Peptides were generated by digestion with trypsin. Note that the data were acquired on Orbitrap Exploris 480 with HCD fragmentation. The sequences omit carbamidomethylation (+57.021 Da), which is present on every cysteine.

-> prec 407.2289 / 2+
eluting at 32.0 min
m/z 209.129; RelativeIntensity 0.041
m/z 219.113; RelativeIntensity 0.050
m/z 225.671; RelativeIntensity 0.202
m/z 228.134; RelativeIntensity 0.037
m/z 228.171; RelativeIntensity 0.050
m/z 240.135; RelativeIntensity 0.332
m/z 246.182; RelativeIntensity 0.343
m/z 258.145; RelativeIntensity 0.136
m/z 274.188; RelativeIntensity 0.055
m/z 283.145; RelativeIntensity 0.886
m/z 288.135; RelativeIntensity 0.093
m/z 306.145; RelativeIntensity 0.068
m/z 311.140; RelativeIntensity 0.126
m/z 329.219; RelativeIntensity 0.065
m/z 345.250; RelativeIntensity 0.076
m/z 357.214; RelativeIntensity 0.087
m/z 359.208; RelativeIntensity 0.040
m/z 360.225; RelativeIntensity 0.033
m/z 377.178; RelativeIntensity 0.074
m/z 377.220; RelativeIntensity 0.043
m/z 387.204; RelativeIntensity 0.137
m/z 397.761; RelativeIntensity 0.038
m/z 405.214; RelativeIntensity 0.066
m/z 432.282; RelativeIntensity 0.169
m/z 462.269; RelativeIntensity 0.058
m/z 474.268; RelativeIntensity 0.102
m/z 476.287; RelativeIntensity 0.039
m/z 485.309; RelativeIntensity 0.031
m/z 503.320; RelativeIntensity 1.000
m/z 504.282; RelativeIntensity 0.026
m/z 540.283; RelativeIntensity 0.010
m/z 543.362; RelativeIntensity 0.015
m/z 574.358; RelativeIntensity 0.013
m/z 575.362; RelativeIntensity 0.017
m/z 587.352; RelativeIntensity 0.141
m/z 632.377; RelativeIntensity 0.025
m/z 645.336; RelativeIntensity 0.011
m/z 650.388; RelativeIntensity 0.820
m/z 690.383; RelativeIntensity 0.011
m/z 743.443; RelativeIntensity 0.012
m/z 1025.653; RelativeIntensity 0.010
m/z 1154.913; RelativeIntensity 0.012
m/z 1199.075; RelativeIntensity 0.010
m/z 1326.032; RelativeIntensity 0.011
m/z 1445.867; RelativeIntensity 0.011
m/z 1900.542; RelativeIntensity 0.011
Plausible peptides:
1. YFASVVK (99%)
PTMs: none; Molecular formula: C40H60N8O10; Calculated mass: 812.4432 Da; Matched intensity: 77%; Backbone bonds with an ion: 5 of 6
Assignments: 219.113 int FA | 228.171 y(2)-H2O | 240.135 int ASV-H2O | 246.182 y(2) | 258.145 int ASV | 283.145 a(2) | 288.135 int FAS-H2O | 306.145 int FAS | 311.140 b(2) | 345.250 y(3) | 357.214 int ASVV | 405.214 int FASV | 432.282 y(4) | 485.309 y(5)-H2O | 503.320 y(5) | 632.377 y(6)-H2O | 650.388 y(6)